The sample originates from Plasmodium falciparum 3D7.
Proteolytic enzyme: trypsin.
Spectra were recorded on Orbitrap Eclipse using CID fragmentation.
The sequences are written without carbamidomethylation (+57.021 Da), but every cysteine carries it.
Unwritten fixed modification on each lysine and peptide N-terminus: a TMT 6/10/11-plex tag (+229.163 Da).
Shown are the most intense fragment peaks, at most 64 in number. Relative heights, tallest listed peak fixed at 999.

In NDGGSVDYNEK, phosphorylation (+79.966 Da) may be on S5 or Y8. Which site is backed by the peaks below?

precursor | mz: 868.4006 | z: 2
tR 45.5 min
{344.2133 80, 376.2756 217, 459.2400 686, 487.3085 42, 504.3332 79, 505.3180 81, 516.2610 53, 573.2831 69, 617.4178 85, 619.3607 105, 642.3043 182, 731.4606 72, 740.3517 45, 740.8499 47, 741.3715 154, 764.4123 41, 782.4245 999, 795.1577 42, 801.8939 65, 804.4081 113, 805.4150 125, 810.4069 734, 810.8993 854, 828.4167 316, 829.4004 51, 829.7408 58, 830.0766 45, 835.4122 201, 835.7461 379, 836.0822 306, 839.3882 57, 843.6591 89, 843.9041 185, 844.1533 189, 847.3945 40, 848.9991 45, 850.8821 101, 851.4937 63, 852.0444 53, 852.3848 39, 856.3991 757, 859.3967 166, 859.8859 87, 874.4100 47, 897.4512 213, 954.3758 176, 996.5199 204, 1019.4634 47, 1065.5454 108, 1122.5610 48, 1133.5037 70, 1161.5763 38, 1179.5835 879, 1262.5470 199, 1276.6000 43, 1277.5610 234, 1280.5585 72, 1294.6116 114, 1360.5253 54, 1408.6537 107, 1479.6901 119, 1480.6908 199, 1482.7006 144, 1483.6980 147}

The ion evidence from y4 at 782.4245, y5 at 897.4512 and y6 at 996.5199 matches a modified S5 and not a modification on Y8. The modification is on S5: NDGGS[Phospho]VDYNEK.

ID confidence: very strong, 99%
Peaks accounted for: y4 = 782.42, y9-H3PO4 = 1179.58, b7-H3PO4 = 856.40, b2 = 459.24, y9 = 1277.56, y1 = 376.28, y5 = 897.45, y6 = 996.52, b10-H3PO4 = 1262.55, b5-H3PO4 = 642.30, b7 = 954.38, p-H2O++ = 859.40, b6-H3PO4 = 741.37, y10-H3PO4 = 1294.61, y7-H3PO4 = 1065.55, y3 = 619.36, p-NH3++ = 859.89, y2 = 505.32, b1 = 344.21, b9-H3PO4 = 1133.50, b4 = 573.28, b10 = 1360.53, b3 = 516.26, y8-H3PO4 = 1122.56, b8-H3PO4 = 1019.46, y2-H2O = 487.31, y4-H2O = 764.41